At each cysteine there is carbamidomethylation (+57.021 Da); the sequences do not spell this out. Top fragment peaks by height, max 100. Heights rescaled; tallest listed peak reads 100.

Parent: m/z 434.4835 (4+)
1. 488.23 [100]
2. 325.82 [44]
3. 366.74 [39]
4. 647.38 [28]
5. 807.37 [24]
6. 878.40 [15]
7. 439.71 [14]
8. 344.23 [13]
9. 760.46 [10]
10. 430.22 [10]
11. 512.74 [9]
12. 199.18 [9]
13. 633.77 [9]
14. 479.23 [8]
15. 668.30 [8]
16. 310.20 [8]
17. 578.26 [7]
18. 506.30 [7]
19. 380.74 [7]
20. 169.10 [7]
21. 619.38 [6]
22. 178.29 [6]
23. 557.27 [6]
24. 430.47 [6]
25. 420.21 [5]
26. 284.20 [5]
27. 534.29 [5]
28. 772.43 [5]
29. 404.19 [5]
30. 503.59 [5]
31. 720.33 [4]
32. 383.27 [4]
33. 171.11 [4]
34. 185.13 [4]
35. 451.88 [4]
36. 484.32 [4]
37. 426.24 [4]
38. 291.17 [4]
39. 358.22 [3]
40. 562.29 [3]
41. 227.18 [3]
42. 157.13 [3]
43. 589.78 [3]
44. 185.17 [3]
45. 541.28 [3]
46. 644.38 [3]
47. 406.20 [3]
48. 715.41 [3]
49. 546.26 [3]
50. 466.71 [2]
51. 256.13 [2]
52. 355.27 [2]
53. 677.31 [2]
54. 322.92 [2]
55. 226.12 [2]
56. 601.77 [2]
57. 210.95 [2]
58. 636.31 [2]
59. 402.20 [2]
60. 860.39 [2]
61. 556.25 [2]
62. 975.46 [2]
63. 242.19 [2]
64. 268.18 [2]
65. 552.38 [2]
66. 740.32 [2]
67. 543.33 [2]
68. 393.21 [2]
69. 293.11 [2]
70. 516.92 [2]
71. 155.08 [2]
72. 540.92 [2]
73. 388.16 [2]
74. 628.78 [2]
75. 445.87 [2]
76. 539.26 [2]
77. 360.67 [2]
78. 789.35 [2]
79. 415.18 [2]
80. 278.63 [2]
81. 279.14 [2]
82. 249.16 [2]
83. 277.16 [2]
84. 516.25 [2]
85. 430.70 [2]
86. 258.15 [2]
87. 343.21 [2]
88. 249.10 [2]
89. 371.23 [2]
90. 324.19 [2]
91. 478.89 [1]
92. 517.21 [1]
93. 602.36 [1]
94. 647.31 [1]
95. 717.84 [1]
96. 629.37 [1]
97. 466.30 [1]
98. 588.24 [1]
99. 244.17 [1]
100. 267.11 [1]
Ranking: {"LLKEYLPASYHEGSK": "99%"}
Modifications: none; Calculated mass: 1733.8988 Da; Cleavages seen: 12 of 14; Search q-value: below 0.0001; Protein match: Bifunctional aldehyde-alcohol dehydrogenase AdhE (adhE, P0A9Q8); Organism: Escherichia coli; Measured neutral mass: 1733.905 Da
Annotation:
| m/z | ion |
|---|---|
| 488.23 | y9 2+ |
| 325.82 | y9 3+ |
| 647.38 | b5 |
| 807.37 | y7 |
| 878.40 | y8 |
| 439.71 | y8 2+ |
| 760.46 | b6 |
| 199.18 | a2 |
| 479.23 | y9-H2O 2+ |
| 380.74 | b6 2+ |
| 169.10 | int(PA) |
| 619.38 | a5 |
| 557.27 | y5 |
| 420.21 | y4 |
| 534.29 | int(LKEY) |
| 404.19 | y7 2+ |
| 503.59 | y13 3+ |
| 720.33 | y6 |
| 484.32 | b4 |
| 291.17 | y3 |
| 227.18 | b2 |
| 541.28 | y14 3+ |
| 406.20 | int(EYL) |
| 256.13 | int(PAS) |
| 355.27 | b3 |
| 402.20 | y4-H2O |
| 860.39 | y8-H2O |
| 556.25 | int(PASYH) |
| 975.46 | y9 |
| 242.19 | int(LK) |
| 293.11 | int(EY) |
| 388.16 | int(SYH) |
| 539.26 | y5-H2O |
| 360.67 | y6 2+ |
| 789.35 | y7-H2O |
| 279.14 | y5 2+ |
| 249.16 | int(YL-CO) |
| 277.16 | int(YL) |
| 430.70 | y8-H2O 2+ |
| 258.15 | int(KE) |
| 249.10 | int(HE-H2O) |
| 371.23 | int(LKE) |
| 324.19 | b5 2+ |
| 517.21 | int(SYHE) |
| 629.37 | b5-H2O |
| 466.30 | b4-H2O |
| 267.11 | int(HE) |

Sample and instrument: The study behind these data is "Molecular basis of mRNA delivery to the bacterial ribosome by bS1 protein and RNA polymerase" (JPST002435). Organism: Escherichia coli. Recorded for this sample: fraction: peptide SEC fraction 10. Enzymatic digestion was performed using trypsin. Data were collected with HCD fragmentation on Orbitrap Fusion Lumos.